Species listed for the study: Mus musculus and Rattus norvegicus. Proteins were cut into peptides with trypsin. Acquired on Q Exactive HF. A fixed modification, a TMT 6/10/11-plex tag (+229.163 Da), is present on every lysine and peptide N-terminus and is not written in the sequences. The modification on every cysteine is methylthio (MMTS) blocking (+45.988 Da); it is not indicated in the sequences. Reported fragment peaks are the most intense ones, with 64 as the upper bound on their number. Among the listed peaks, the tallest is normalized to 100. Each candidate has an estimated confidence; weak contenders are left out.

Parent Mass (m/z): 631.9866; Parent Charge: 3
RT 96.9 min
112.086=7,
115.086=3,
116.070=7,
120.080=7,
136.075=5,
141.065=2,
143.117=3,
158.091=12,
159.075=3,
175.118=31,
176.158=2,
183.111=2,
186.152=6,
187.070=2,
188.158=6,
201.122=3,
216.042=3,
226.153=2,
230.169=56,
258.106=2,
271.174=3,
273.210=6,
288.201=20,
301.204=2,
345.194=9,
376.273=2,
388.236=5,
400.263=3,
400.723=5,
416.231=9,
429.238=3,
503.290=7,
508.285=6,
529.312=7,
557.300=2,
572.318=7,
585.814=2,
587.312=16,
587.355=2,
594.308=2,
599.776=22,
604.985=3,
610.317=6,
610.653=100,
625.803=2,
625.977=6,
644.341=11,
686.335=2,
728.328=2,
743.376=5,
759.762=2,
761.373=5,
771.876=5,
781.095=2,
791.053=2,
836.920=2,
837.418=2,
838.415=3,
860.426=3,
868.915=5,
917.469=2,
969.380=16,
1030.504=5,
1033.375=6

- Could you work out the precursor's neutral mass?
  Mass (neutral) 1892.938 Da, computed as (m/z − 1.00728) × 3.

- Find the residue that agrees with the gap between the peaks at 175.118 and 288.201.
  The observed gap, 113.083, agrees with the residue mass of leucine or isoleucine (L/I), 113.084.

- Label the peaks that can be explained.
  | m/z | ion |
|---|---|
| 175.118 | y_1 |
| 288.201 | y_2 |
| 503.290 | y_5 |
| 761.373 | y_7 |
| 625.803 | y_11 2+ |
| 345.194 | b_1 |
| 416.231 | b_2 |
| 529.312 | b_3 |
| 644.341 | b_4 |
| 400.723 | b_5 2+ |
| 860.426 | b_14 2+ |
| 158.091 | y_1-NH3 |
| 271.174 | y_2-NH3 |
| 429.238 | y_4-NH3 |
| 1030.504 | y_10-CH4SO |
| 388.236 | a_2 |
| 610.653 | p-CH4SO 3+ |
| 625.977 | p-H2O 3+ |
| 112.086 | immonium R-NH3 |
| 230.169 | whole tag |

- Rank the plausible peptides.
  1. DALDRSM(ox)VEEGTGLR - 99%

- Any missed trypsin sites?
  Uncut after R5; total 1.

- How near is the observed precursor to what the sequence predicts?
  Theoretical m/z = 631.9894, thus error = -4.5 ppm.

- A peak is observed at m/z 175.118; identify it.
  That peak, m/z 175.118, is y_1: the last residue (R), charge 1+.